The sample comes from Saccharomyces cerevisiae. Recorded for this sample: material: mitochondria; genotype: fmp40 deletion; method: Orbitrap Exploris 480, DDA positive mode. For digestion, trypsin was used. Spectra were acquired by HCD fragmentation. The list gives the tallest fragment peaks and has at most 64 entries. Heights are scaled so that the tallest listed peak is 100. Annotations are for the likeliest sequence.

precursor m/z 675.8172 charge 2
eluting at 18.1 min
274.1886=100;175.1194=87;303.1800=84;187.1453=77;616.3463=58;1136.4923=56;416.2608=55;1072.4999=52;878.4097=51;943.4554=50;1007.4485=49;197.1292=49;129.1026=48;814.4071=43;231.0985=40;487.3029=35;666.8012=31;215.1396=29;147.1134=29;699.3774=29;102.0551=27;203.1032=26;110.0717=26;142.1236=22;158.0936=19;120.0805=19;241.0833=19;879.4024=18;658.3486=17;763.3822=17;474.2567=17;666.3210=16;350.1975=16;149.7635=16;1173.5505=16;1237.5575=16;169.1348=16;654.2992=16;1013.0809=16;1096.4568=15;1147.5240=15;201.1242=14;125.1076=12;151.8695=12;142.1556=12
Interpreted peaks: y1 at 175.12, y3 at 303.18, a2 at 187.15, y6 at 616.35, y10 at 1136.49, y4 at 416.26, y10-CH4SO at 1072.50, y8 at 878.41, y9-CH4SO at 943.46, y9 at 1007.45, b2-H2O at 197.13, y8-CH4SO at 814.41, int TE at 231.10, y5 at 487.30, p-H2O^2+ at 666.80, b2 at 215.14, imm E at 102.06, int TE-CO at 203.10, y1-NH3 at 158.09, y7 at 763.38, y11-CH4SO at 1173.55, y11 at 1237.56
Best candidate: LTEEDM(ox)EAIGAR (99%)
PTMs: oxidation on M6; Elemental formula: C54H91N15O23S; Calculated mass: 1349.6133 Da; Matched intensity: 65%; Cleavages seen: 10 of 11; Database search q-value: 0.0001; Protein match: Large ribosomal subunit protein uL24m (MRPL40, P36534); Residues: 275-286; Protein's organism: Saccharomyces cerevisiae; Order not shown by the fragments: G10-A11